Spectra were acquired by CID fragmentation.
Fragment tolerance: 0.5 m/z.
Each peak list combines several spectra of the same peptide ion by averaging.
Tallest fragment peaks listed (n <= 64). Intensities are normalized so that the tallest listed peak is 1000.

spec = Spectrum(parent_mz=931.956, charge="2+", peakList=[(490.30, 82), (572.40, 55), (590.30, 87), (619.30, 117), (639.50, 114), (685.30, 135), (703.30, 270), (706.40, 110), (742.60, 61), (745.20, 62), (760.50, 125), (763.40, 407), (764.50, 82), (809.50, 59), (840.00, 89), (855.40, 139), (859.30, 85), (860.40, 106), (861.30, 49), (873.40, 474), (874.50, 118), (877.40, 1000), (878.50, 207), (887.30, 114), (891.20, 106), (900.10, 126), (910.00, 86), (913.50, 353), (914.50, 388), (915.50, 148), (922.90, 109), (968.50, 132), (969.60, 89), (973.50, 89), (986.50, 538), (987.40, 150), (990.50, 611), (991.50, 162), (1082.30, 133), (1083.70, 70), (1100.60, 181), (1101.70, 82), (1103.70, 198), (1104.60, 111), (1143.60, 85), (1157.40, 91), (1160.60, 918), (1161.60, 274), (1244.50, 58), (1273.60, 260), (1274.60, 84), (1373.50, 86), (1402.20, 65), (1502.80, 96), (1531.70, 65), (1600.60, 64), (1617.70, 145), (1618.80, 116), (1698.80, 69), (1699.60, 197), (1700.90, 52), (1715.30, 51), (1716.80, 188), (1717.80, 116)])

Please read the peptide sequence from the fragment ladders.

The neutral mass is 1861.897 Da for the 2+ precursor at m/z 931.956.

In the y series, reading runs from the C-terminus and begins at water plus a proton (19.018):
y ion 490.30: +471.28 = a stretch that the mass alone does not identify
y ion 619.30: +129.00 = E
y ion 706.40: +87.10 = S
y ion 763.40: +57.00 = G
y ion 877.40: +114.00 = N
y ion 990.50: +113.10 = L/I
y ion 1103.70: +113.20 = L/I
y ion 1160.60: +56.90 = G
y ion 1273.60: +113.00 = L/I
y ion 1531.70: +258.10 = possibly E + E
From the end of the y ladder to the whole peptide (MH+): 331.20 = a stretch that the mass alone does not identify

b ions, from the N-terminus, starting at a proton (1.007):
b ion 590.30: +589.29 = a stretch that the mass alone does not identify
b ion 703.30: +113.00 = L/I
b ion 760.50: +57.20 = G
b ion 873.40: +112.90 = L/I
b ion 986.50: +113.10 = L/I
b ion 1100.60: +114.10 = N
b ion 1244.50: +143.90 = a gap that fits G + S (order open)
b ion 1502.80: +258.30 = possibly E + E
b ion 1617.70: +114.90 = D
b ion 1716.80: +99.10 = V
Whole peptide (MH+, less water) minus the last b ion: 128.09 = K/Q

The complement of y 490.30 lies 129.19 from b 1502.80: E

That gives <331.20><258.10>LGLLNGSEEDV(K/Q); these steps do not settle the rest. L = Leu or Ile.

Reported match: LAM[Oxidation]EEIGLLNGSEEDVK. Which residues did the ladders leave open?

331.20 Da is LAM[Oxidation], whose residues add up to 331.157.
258.10 Da is EE, whose residues add up to 258.085.
Whole peptide: calculated 1861.898 Da, measured 1861.897.

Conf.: firm
Peak labels: y4 at 490.30, b5 at 590.30, y5 at 619.30, b6-H2O at 685.30, b6 at 703.30, y6 at 706.40, y7-H2O at 745.20, b7 at 760.50, y7 at 763.40, y7 13C at 764.50, y15^2 at 840.00, b8-H2O at 855.40, y8-NH3 at 860.40, y8-NH3 13C at 861.30, b8 at 873.40, b8 13C at 874.50, y8 at 877.40, y8 13C at 878.50, precursor-H2O^2 at 922.90, b9-H2O at 968.50, b9-H2O 13C at 969.60, y9-NH3 at 973.50, b9 at 986.50, b9 13C at 987.40, y9 at 990.50, y9 13C at 991.50, b10-NH3 at 1083.70, b10 at 1100.60, b10 13C at 1101.70, y10 at 1103.70, y10 13C at 1104.60, y11-NH3 at 1143.60, y11 at 1160.60, y11 13C at 1161.60, b12 at 1244.50, y12 at 1273.60, y12 13C at 1274.60, b14 at 1502.80, y14 at 1531.70, b15-NH3 at 1600.60, b15 at 1617.70, b15 13C at 1618.80, b16-H2O at 1698.80, b16 at 1716.80, b16 13C at 1717.80